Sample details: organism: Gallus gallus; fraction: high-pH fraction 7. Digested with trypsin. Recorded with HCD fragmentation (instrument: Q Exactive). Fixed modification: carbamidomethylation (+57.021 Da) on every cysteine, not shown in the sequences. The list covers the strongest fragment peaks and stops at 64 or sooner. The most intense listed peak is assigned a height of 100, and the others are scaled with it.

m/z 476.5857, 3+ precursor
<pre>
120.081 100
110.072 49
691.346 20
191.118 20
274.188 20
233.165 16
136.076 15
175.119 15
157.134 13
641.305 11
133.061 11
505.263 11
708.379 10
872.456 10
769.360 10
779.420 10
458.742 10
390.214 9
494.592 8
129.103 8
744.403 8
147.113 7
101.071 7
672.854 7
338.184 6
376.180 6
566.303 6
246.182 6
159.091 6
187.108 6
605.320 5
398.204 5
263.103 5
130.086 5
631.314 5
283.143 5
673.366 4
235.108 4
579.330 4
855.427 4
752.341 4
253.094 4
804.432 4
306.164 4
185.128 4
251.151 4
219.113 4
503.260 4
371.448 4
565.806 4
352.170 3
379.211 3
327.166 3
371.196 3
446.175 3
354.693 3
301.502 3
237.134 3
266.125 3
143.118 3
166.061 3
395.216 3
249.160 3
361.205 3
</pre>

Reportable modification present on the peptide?
Modifications to report: none.

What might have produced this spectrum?
AFSLHQLQNDVR (near certain)

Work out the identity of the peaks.
101.071 = Imm-Q, 110.072 = Imm-H, 120.081 = Imm-F, 175.119 = y1, 191.118 = a2, 219.113 = b2, 235.108 = internal-FS, 251.151 = internal-LH, 266.125 = internal-HQ, 274.188 = y2, 338.184 = internal-SLH, 379.211 = internal-LHQ, 390.214 = b7-H2O^2+, 503.260 = y4, 505.263 = y8^2+, 605.320 = y10^2+, 631.314 = y5, 744.403 = y6, 779.420 = b7-H2O, 855.427 = y7-NH3, 872.456 = y7

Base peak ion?
The ion Imm-F gives the peak at m/z 120.081; it corresponds to the immonium ion of phenylalanine.